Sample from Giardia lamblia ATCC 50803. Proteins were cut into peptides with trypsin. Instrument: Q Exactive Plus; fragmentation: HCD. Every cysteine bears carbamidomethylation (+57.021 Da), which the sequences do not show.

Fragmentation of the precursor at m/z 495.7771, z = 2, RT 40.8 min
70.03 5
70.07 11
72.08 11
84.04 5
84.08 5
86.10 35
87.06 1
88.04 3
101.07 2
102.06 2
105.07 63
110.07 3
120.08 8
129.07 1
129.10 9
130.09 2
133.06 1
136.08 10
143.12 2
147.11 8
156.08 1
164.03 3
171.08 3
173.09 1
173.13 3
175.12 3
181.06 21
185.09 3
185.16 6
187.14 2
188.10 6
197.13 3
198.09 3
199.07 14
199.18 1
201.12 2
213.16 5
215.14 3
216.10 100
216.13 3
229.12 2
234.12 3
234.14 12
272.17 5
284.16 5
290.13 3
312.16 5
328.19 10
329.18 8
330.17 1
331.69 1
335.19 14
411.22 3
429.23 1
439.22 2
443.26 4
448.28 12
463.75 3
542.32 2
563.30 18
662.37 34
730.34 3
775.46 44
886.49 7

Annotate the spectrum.
imm(V) at 72.08; imm(Q-NH3) at 84.04; imm(K-NH3) at 84.08; imm(L/I) at 86.10; imm(D) at 88.04; imm(Q) at 101.07; y(1)-H2O at 129.10; y(1)-NH3 at 130.09; y(1) at 147.11; IV-CO internal at 185.16; LT-CO internal at 187.14; a(2) at 188.10; LT-H2O internal at 197.13; b(2)-H2O at 198.09; b(2)-NH3 at 199.07; DL-CO internal at 201.12; IV internal at 213.16; LT internal at 215.14; b(2) at 216.10; y(2)-H2O at 216.13; DL internal at 229.12; y(2) at 234.14; b(3)-NH3 at 312.16; IVD internal at 328.19; b(3) at 329.18; DLT internal at 330.17; y(6)++ at 331.69; y(3) at 335.19; b(4)-NH3 at 411.22; VDLT internal at 429.23; y(8)-H2O++ at 443.26; y(4) at 448.28; y(5) at 563.30; y(6) at 662.37; y(7) at 775.46; y(8)-NH3 at 886.49

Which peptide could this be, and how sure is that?
1. SQIVDLTSK	0.99

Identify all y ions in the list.
y1, y2, y3, y4, y5, y6 and y7.

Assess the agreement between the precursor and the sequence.
The calculated value is m/z 495.7769, and the resulting error is +0.3 ppm.

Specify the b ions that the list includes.
b2 and b3.